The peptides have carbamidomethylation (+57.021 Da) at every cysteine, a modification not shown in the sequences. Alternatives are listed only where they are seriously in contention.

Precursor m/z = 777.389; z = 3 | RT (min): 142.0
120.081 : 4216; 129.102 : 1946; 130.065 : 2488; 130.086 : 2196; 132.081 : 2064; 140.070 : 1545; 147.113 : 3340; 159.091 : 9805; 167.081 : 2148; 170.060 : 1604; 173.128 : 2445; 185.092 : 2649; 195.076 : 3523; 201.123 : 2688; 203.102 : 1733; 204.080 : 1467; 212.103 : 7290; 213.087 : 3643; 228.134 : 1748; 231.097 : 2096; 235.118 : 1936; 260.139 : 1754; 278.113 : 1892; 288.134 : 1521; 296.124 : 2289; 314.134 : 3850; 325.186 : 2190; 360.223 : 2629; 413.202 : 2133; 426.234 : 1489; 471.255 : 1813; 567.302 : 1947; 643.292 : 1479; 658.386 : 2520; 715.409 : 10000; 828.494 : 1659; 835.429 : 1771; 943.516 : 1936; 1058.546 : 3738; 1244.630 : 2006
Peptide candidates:
#1 ETTVETPNITWDDIGGLQNVK (confident, 99%)
Chemical formula: C101H160N26O37; Calculated mass: 2329.1438 Da; Intensity explained: 73%; Cleavages seen: 10 of 20; Source protein: vesicle-fusing ATPase (Bm1994, A0A0J9XXY9); Taxon: Brugia malayi
Fragment annotation: y1-H2O = 129.102, y1-NH3 = 130.086, y1 = 147.113, imm W = 159.091, int(TV-CO) = 173.128, int(TV) = 201.123, a2 = 203.102, int(PN) = 212.103, b2-H2O = 213.087, int(NI) = 228.134, b2 = 231.097, int(TW-CO) = 260.139, int(TW) = 288.134, b3-H2O = 314.134, int(PNI) = 325.186, y3 = 360.223, b4-H2O = 413.202, int(TPNI) = 426.234, y4-NH3 = 471.255, b6-H2O = 643.292, y6 = 658.386, y7 = 715.409, y8 = 828.494, y15²⁺ = 835.429, y9 = 943.516, y10 = 1058.546, y11 = 1244.630

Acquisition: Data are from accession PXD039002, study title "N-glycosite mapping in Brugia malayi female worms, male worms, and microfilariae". Organism: Brugia malayi. Experimental condition: material: whole worms; time: adult male; treatment: PNGase F deglycosylation in 18O water; extract: total tryptic peptides (no enrichment). Peptides were produced with trypsin as the protease. Instrument: Q Exactive.